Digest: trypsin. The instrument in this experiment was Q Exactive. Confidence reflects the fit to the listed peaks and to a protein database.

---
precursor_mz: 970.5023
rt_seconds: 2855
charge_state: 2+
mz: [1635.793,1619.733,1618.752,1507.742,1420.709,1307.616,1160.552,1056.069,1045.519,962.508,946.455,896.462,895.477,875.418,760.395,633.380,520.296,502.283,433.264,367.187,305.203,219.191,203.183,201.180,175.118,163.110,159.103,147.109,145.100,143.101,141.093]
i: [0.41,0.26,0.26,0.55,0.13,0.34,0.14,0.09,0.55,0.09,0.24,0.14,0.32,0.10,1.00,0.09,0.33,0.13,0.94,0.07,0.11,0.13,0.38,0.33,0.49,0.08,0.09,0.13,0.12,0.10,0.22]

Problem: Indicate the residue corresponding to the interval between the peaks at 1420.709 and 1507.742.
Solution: Taking the difference yields 87.033, in agreement with serine (S), residue mass 87.032.

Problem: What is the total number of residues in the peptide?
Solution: Its length is 14 residues.

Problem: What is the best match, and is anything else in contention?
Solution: (itraq8)-QSIFDVADQQTVER, probability 99%

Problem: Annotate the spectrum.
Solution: y6 (760.395), b1 (433.264), y9 (1045.519), y13 (1507.742), y1 (175.118), y11 (1307.616), b2 (520.296), b5 (895.477), y8 (946.455), y10 (1160.552), y12 (1420.709), b2-H2O (502.283), y7 (875.418), b3 (633.380)